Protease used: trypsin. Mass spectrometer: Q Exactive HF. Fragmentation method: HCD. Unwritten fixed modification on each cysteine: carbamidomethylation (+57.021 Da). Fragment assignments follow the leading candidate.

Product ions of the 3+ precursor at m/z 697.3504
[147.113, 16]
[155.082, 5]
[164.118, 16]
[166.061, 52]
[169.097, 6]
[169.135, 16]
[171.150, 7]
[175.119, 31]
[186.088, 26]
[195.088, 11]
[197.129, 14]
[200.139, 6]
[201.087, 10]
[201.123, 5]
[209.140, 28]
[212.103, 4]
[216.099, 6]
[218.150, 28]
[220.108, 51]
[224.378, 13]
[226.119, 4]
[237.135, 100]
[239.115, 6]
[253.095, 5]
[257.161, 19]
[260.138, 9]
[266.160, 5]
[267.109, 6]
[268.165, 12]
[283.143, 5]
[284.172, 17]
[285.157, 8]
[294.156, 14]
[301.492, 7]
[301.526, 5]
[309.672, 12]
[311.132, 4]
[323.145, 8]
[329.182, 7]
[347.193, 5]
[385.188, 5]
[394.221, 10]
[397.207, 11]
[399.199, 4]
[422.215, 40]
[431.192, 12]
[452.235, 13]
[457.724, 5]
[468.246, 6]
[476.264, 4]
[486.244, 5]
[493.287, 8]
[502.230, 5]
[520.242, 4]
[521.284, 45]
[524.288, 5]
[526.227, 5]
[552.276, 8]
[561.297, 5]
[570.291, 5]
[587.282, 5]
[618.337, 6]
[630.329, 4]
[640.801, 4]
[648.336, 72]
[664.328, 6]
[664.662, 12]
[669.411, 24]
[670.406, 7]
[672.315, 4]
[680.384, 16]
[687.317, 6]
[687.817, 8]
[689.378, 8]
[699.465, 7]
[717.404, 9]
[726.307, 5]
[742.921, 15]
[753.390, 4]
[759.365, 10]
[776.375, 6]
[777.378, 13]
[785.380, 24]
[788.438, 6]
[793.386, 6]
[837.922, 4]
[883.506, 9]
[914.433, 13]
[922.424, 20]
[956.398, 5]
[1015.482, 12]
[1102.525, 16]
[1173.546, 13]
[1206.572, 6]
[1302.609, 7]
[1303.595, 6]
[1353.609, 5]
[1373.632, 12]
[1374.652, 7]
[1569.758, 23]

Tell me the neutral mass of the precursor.
It is 2089.029 Da, since (m/z − 1.00728) × 3 gives that value.

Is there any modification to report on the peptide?
No modifications to list.

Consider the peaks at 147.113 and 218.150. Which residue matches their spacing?
For a gap of 71.037, the match is alanine (A), with residue mass 71.037.

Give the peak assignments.
- y1, 147.113
- y2, 218.150
- y3, 347.193
- y6, 648.336
- y7, 777.378
- y8, 914.433
- y8^2, 457.724
- y9, 1015.482
- y10, 1102.525
- y11, 1173.546
- y11^2, 587.282
- y12, 1302.609
- y13, 1373.632
- y13^2, 687.317
- y15, 1569.758
- y15^2, 785.380
- y20^3, 664.328
- b2, 237.135
- b3, 294.156
- b5, 422.215
- b6, 521.284
- b7, 618.337
- b7^2, 309.672
- b8, 717.404
- b9, 788.438
- y2-H2O, 200.139
- y2-NH3, 201.123
- y3-H2O, 329.182
- y6-H2O, 630.329
- y7-H2O, 759.365
- y15-H2O^2, 776.375
- a2, 209.140
- a3, 266.160
- a5, 394.221
- a6, 493.287
- internal PG, 155.082
- internal VP-CO, 169.135
- internal GGA, 186.088
- internal HG, 195.088
- internal VP, 197.129
- internal AE, 201.087
- internal TH, 239.115
- internal HE, 267.109
- internal AVP, 268.165
- internal GGAV, 285.157
- internal HGGA, 323.145
- internal PVAE, 397.207
- internal EPGF, 431.192
- internal PVAEA, 468.246
- internal PGFEA, 502.230
- y20^3 13C, 664.662
- y13^2 13C, 687.817

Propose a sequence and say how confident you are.
VHGGAVPVAEASTHEPGFEAK
Conf.: 0.99